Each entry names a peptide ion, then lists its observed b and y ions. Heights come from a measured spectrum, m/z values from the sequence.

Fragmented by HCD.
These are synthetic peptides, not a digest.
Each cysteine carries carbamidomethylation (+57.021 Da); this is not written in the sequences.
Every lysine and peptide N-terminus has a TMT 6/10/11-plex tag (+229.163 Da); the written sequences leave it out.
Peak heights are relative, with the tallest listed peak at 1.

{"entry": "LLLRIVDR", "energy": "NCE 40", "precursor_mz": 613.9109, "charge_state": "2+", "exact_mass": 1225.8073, "MZ": [175.119, 526.855, 1052.703, 343.254, 456.338, 569.422, 363.265, 725.523, 469.342, 502.298, 937.676, 290.146, 389.214, 419.807, 838.608, 442.787], "ab": [1.000, 0.420, 0.420, 0.220, 0.210, 0.120, 0.110, 0.060, 0.050, 0.050, 0.040, 0.030, 0.020, 0.020, 0.020, 0.010], "label": ["y1", "b7²⁺", "b7", "b1", "b2", "b3", "b4²⁺", "b4", "b6²⁺", "y4", "b6", "y2", "y3", "b5²⁺", "b5", "y7²⁺"]}

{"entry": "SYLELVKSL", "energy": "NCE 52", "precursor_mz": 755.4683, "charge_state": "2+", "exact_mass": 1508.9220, "MZ": [317.202, 480.266, 722.392, 593.350, 576.392, 835.476, 675.460, 788.544, 917.587], "ab": [1.000, 0.750, 0.570, 0.410, 0.080, 0.070, 0.030, 0.010, 0.010], "label": ["b1", "b2", "b4", "b3", "y3", "b5", "y4", "y5", "y6"]}

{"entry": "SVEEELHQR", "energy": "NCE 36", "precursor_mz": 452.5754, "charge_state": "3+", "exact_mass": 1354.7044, "MZ": [440.236, 545.313, 674.356, 416.271, 220.622, 803.398, 303.178, 553.320, 317.202, 175.119, 682.363, 277.164, 811.406, 916.482, 940.448, 341.685, 1039.517], "ab": [1.000, 0.870, 0.760, 0.670, 0.640, 0.600, 0.580, 0.450, 0.360, 0.350, 0.200, 0.150, 0.130, 0.090, 0.060, 0.020, 0.010], "label": ["y3", "b3", "b4", "b2", "y3²⁺", "b5", "y2", "y4", "b1", "y1", "y5", "y4²⁺", "y6", "b6", "y7", "y5²⁺", "y8"]}

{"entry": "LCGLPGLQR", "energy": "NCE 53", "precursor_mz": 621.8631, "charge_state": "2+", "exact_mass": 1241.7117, "MZ": [175.119, 560.306, 503.285, 343.254, 673.390, 570.336, 303.178, 827.465, 416.262, 473.283, 740.441, 900.472, 770.443, 683.420], "ab": [1.000, 0.950, 0.630, 0.620, 0.320, 0.190, 0.100, 0.060, 0.030, 0.030, 0.030, 0.030, 0.020, 0.010], "label": ["y1", "b3", "b2", "b1", "b4", "y5", "y2", "b6", "y3", "y4", "y7", "y8", "b5", "y6"]}

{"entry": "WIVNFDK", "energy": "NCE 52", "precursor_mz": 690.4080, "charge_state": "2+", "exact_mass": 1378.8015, "MZ": [416.250, 376.276, 529.334, 491.303, 628.402, 638.371, 742.445, 752.414, 851.482], "ab": [1.000, 0.420, 0.270, 0.070, 0.070, 0.040, 0.030, 0.030, 0.010], "label": ["b1", "y1", "b2", "y2", "b3", "y3", "b4", "y4", "y5"]}

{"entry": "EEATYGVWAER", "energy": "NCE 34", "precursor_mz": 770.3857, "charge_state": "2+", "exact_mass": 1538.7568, "MZ": [175.119, 880.425, 979.493, 359.213, 488.255, 660.346, 1052.516, 559.292, 981.479, 1181.559, 717.368, 823.404, 561.278, 375.199, 440.719, 1365.652, 304.162, 1165.573, 1236.610], "ab": [1.000, 0.490, 0.410, 0.360, 0.340, 0.280, 0.170, 0.160, 0.130, 0.130, 0.120, 0.120, 0.110, 0.080, 0.080, 0.080, 0.060, 0.050, 0.040], "label": ["y1", "b6", "b7", "b1", "b2", "y5", "y9", "b3", "y8", "y10", "y6", "b5", "y4", "y3", "y7²⁺", "b10", "y2", "b8", "b9"]}

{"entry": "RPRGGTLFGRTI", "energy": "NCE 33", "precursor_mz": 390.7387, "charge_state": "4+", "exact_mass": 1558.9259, "MZ": [446.272, 593.341, 484.304, 427.762, 285.510, 323.205, 297.174, 233.150, 251.828, 372.228, 193.639, 377.238, 389.251, 706.425, 132.102, 586.349, 587.838, 320.216, 557.838, 232.820], "ab": [1.000, 0.720, 0.350, 0.280, 0.270, 0.110, 0.070, 0.050, 0.050, 0.050, 0.040, 0.040, 0.040, 0.040, 0.030, 0.030, 0.030, 0.020, 0.020, 0.010], "label": ["y4", "y5", "b7²⁺", "b6²⁺", "b6³⁺", "b7³⁺", "y5²⁺", "y2", "b5³⁺", "b8³⁺", "b1²⁺", "b5²⁺", "y3", "y6", "y1", "b9²⁺", "y11²⁺", "b3²⁺", "b8²⁺", "b4³⁺"]}

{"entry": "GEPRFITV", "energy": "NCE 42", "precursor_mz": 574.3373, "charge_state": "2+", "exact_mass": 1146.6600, "MZ": [416.234, 732.440, 335.198, 219.134, 287.192, 408.732, 465.274, 118.086, 513.287, 515.798, 635.388, 669.388, 816.457], "ab": [1.000, 0.630, 0.520, 0.220, 0.190, 0.110, 0.080, 0.050, 0.050, 0.050, 0.020, 0.010, 0.010], "label": ["b2", "y6", "b4²⁺", "y2", "b1", "b5²⁺", "b6²⁺", "y1", "b3", "b7²⁺", "y5", "b4", "b5"]}

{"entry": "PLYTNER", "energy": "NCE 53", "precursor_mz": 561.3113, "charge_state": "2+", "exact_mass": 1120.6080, "MZ": [175.119, 440.307, 603.370, 304.162, 519.252, 327.223, 682.315, 418.204, 704.418, 795.400, 818.461], "ab": [1.000, 0.690, 0.230, 0.120, 0.090, 0.080, 0.060, 0.050, 0.050, 0.030, 0.020], "label": ["y1", "b2", "b3", "y2", "y4", "b1", "y5", "y3", "b4", "y6", "b5"]}

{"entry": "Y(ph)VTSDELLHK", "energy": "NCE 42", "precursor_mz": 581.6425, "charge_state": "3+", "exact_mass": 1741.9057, "MZ": [376.276, 257.171, 513.335, 875.375, 1004.418, 473.200, 572.268, 626.419, 673.316, 313.713, 1117.502, 760.348, 739.503, 370.255, 1230.586], "ab": [1.000, 0.830, 0.800, 0.480, 0.360, 0.250, 0.200, 0.180, 0.120, 0.090, 0.080, 0.040, 0.030, 0.020, 0.010], "label": ["y1", "y2²⁺", "y2", "b5", "b6", "b1", "b2", "y3", "b3", "y3²⁺", "b7", "b4", "y4", "y4²⁺", "b8"]}

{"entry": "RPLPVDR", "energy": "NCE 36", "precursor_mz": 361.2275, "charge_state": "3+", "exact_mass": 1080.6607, "MZ": [175.119, 486.267, 696.404, 389.214, 454.282, 298.708, 193.639, 347.234, 243.637, 290.146, 242.166, 396.768, 599.351, 386.271], "ab": [1.000, 0.600, 0.170, 0.160, 0.150, 0.140, 0.120, 0.120, 0.090, 0.090, 0.040, 0.030, 0.030, 0.020], "label": ["y1", "y4", "y6", "y3", "b6²⁺", "b3²⁺", "b1²⁺", "b4²⁺", "y4²⁺", "y2", "b2²⁺", "b5²⁺", "y5", "b1"]}

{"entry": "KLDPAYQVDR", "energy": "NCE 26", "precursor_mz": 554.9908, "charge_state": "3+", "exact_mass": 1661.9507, "MZ": [408.273, 848.426, 744.927, 175.119, 492.318, 573.850, 637.879, 294.218, 350.760, 687.413], "ab": [1.000, 0.300, 0.100, 0.080, 0.020, 0.020, 0.020, 0.010, 0.010, 0.010], "label": ["b3²⁺", "y7", "b9²⁺", "y1", "b5²⁺", "b6²⁺", "b7²⁺", "b1²⁺", "b2²⁺", "b8²⁺"]}

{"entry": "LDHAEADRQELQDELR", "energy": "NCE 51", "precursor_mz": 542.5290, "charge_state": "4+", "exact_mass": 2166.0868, "MZ": [458.281, 175.119, 288.203, 343.254, 298.174, 417.246, 595.340, 333.692, 532.273, 660.331, 773.415, 398.214, 902.458, 491.246, 666.377, 795.420], "ab": [1.000, 0.300, 0.210, 0.180, 0.150, 0.100, 0.070, 0.030, 0.030, 0.030, 0.030, 0.020, 0.020, 0.010, 0.010, 0.010], "label": ["b2", "y1", "y2", "b1", "b3²⁺", "y3", "b3", "b4²⁺", "y4", "y5", "y6", "b5²⁺", "y7", "b7²⁺", "b4", "b5"]}